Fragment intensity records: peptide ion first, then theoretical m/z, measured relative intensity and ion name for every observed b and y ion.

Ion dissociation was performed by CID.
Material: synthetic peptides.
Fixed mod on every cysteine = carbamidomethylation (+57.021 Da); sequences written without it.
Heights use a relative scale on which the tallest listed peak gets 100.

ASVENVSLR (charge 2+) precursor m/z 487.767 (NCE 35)
903.489	1 y8+
816.457	19 y7+
800.415	6 b8+
717.389	60 y6+
687.331	6 b7+
600.299	20 b6+
588.346	48 y5+
501.230	9 b5+
474.303	25 y4+
452.248	24 y8++
408.732	68 y7++
387.187	24 b4+
375.235	100 y3+
359.198	8 y6++
294.677	2 y5++
288.203	24 y2+
258.145	11 b3+
175.119	39 y1+
159.076	8 b2+

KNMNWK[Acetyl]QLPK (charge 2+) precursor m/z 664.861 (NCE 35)
1200.619	54 y9+
1182.609	5 b9+
1086.576	52 y8+
1085.556	71 b8+
972.472	15 b7+
955.536	27 y7+
844.413	12 b6+
841.493	20 y6+
674.308	4 b5+
655.414	100 y5+
600.813	22 y9++
591.808	9 b9++
543.282	8 b8++
488.229	2 b4+
486.740	4 b7++
485.308	11 y4+
478.272	5 y7++
422.710	1 b6++
374.186	3 b3+
357.250	14 y3+
328.211	2 y5++
244.166	31 y2+
243.145	3 b2+

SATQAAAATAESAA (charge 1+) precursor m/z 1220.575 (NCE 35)
1131.528	100 b13+
1062.506	3 y12+
1060.491	43 b12+
973.458	62 b11+
961.458	3 y11+
844.416	16 b10+
773.379	15 b9+
762.363	2 y9+
672.331	11 b8+
620.289	2 y7+
601.294	8 b7+

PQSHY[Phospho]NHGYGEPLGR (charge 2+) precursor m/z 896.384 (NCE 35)
1617.648	2 b14+
1566.649	3 y13+
1560.627	3 b13+
1479.616	2 y12+
1350.490	20 b11+
1342.558	6 y11+
1221.447	3 b10+
1164.426	7 b9+
1099.528	11 y10+
1001.363	4 b8+
985.485	11 y9+
944.341	8 b7+
848.426	24 y8+
847.857	100 y14++
809.328	2 b14++
807.282	6 b6+
791.405	9 y7+
783.828	26 y13++
780.817	2 b13++
740.312	6 y12++
693.239	6 b5+
675.749	2 b11++
671.782	2 y11++
628.341	13 y6+
611.227	1 b10++
571.320	3 y5+
450.210	2 b4+
442.277	24 y4+
424.717	3 y8++
313.151	1 b3+

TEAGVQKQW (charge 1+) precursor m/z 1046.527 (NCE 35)
842.437	100 b8+
816.436	43 y7+
745.399	12 y6+
714.378	21 b7+
688.378	3 y5+
589.309	12 y4+
586.283	13 b6+
461.251	13 y3+
458.225	6 b5+
333.156	2 y2+

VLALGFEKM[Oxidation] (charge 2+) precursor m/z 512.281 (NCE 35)
924.486	4 y8+
858.508	24 b8+
811.402	95 y7+
740.365	38 y6+
730.413	9 b7+
627.281	100 y5+
601.371	8 b6+
570.259	25 y4+
462.747	7 y8++
454.302	11 b5+
423.191	8 y3+
406.205	11 y7++
397.281	24 b4+
370.686	4 y6++
294.148	6 y2+
285.633	5 y4++
284.197	39 b3+
213.160	32 b2+
166.053	6 y1+